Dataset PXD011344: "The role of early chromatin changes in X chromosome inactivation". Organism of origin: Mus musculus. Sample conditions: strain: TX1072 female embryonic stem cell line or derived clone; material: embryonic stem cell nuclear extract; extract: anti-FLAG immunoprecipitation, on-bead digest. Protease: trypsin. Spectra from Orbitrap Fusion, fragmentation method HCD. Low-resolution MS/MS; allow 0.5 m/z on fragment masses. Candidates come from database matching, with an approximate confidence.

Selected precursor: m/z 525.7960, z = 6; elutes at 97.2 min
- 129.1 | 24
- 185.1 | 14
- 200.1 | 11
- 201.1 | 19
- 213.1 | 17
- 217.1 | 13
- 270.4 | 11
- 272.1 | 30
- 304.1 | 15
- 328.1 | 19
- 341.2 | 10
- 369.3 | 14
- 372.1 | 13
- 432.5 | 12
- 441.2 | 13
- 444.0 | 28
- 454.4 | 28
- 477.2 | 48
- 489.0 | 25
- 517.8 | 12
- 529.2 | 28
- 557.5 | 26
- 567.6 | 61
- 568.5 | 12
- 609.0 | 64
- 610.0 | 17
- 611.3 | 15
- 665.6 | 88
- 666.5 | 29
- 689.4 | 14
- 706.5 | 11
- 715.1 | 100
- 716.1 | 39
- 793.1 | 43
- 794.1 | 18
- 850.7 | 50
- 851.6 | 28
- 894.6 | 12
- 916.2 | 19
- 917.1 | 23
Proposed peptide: LKVILPDDIGAALMDGVVLCHLANHIRPR, probability 0.98
Calculated monoisotopic mass: 3148.7365 Da
Precursor error: -1.3 ppm
Share of listed intensity explained: 57%
Cleavages seen: 12 of 28
Protein: Leucine-rich repeat and calponin homology domain-containing protein 2 (Lrch2, Q3UMG5)
Position in protein: 668-696
Species: Mus musculus
Observed mass: 3148.732 Da
Peak labels:
- 129.1 | 24 "?"
- 185.1 | 14 "?"
- 200.1 | 11 "?"
- 201.1 | 19 "?"
- 213.1 | 17 "?"
- 217.1 | 13 "?"
- 270.4 | 11 "?"
- 272.1 | 30 "y2"
- 304.1 | 15 "?"
- 328.1 | 19 "?"
- 341.2 | 10 "b3"
- 369.3 | 14 "?"
- 372.1 | 13 "?"
- 432.5 | 12 "y7++"
- 441.2 | 13 "?"
- 444.0 | 28 "?"
- 454.4 | 28 "b4"
- 477.2 | 48 "?"
- 489.0 | 25 "y8++"
- 517.8 | 12 "?"
- 529.2 | 28 "y14+++"
- 557.5 | 26 "y9++"
- 567.6 | 61 "b5 or y15+++"
- 568.5 | 12 "?"
- 609.0 | 64 "y10++"
- 610.0 | 17 "?"
- 611.3 | 15 "y16+++"
- 665.6 | 88 "y11++"
- 666.5 | 29 "?"
- 689.4 | 14 "?"
- 706.5 | 11 "?"
- 715.1 | 100 "y12++ or y20+++"
- 716.1 | 39 "?"
- 793.1 | 43 "y14++"
- 794.1 | 18 "?"
- 850.7 | 50 "y15++"
- 851.6 | 28 "?"
- 894.6 | 12 "b8"
- 916.2 | 19 "y16++"
- 917.1 | 23 "?"